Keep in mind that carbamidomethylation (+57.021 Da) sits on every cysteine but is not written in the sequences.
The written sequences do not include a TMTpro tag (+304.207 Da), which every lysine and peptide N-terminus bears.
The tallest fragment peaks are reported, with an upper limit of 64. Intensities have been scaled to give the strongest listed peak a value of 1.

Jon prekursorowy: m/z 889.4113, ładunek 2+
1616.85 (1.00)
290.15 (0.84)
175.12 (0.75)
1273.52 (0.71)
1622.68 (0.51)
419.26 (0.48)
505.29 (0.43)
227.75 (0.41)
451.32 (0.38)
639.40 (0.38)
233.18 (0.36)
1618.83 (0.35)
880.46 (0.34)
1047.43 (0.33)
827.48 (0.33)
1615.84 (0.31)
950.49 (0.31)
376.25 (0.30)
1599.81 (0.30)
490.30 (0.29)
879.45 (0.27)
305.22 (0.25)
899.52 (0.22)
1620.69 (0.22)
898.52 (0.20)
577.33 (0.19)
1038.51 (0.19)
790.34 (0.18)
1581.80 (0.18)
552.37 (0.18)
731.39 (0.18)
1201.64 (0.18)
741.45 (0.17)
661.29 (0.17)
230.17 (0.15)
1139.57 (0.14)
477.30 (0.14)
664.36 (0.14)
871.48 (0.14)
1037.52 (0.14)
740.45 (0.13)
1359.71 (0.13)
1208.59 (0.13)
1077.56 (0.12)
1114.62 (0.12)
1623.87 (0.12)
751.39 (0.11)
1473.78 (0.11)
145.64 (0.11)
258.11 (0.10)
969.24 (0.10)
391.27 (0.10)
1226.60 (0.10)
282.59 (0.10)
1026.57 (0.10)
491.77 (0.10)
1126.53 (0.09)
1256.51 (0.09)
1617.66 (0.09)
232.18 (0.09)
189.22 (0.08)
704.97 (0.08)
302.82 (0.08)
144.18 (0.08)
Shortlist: {"AEPEAGEEQAGDDR": "99%"}
Elemental formula: C65[13C]7H113N19[15N]2O31; Calculated monoisotopic mass: 1776.8087 Da; Error: -0.4 ppm; Intensity explained: 30%; Bonds covered: 7 of 13; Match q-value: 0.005; Protein: Ribosomal RNA processing protein 1 homolog A (RRP1, P56182); Residues the ladder does not order: P3-E4, A5-E7, Q9-D12
Marked peaks:
y(1) 175.12
y(2) 290.15
y(6) 661.29
y(7) 790.34
y(10) 1047.43
y(12) 1273.52
b(1) 376.25
b(2) 505.29
b(4) 731.39
y(12)-NH3 1256.51
a(2) 477.30
internal EAG 258.11
whole tag 305.22
Looks chimeric with: NASSSQASTSTK (2+), giving y(1) 451.32, b(2) 490.30, y(2) 552.37, b(3) 577.33, y(3) 639.40, b(4) 664.36, y(4) 740.45, b(5) 751.39, y(5) 827.48, b(6) 879.45, y(6) 898.52, b(7) 950.49, y(7) 1026.57, b(8) 1037.52

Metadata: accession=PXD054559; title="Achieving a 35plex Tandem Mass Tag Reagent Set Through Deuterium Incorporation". organism=Homo sapiens. Sample details: material: cells. Protease used: trypsin. Precursor fragmentation: HCD.